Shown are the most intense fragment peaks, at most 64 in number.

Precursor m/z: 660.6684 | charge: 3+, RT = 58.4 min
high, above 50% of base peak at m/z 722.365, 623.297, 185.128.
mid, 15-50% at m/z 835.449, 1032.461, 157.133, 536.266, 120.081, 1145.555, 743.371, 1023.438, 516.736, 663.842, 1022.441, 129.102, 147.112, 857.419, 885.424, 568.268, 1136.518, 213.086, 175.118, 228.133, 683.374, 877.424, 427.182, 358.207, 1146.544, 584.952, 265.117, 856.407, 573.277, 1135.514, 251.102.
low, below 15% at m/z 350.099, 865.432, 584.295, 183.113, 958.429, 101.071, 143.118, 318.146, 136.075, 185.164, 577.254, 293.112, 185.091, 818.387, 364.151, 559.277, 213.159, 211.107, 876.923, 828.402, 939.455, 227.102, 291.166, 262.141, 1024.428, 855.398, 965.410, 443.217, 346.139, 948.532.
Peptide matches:
* KSAAPEVSDM[+15.9949]LLVSSSAGSK, probability 99%
Modified residues: oxidation on M10
Calculated mass: 1978.9881 Da
Error: -2.4 ppm
Share of listed intensity explained: 40%
Cleavages seen: 11 of 19
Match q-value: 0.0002
Protein match: Pre-mRNA-processing factor 17 (AXG93_3340s1060, A0A176VSF6)
Protein positions: 77-96
Observed mass: 1978.983 Da
Annotated peaks: {"722.37": "y8", "623.30": "y7", "835.45": "y9", "1032.46": "b10", "536.27": "y6", "1145.56": "b11", "516.74": "b10++", "129.10": "y1-H2O", "147.11": "y1", "885.42": "b9", "228.13": "b5++", "683.37": "b7", "358.21": "b4", "573.28": "b11++", "350.10": "internal SDM[+15.9949]", "291.17": "y3", "443.22": "b9++", "948.53": "y10"}

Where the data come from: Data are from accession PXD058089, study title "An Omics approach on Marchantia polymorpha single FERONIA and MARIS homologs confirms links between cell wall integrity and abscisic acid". The sample analysed here came from Marchantia polymorpha. The sample: run type: fraction series; material: thallus with rhizoids; pooled conditions: Tak-1, Tak-2, Mpfer-1, Mpmri-1; extract: strong cation exchange fractionation; fraction: SCX fraction 6. Enzyme used for proteolysis: trypsin. Fragment spectra were generated by HCD and measured on Q Exactive Plus.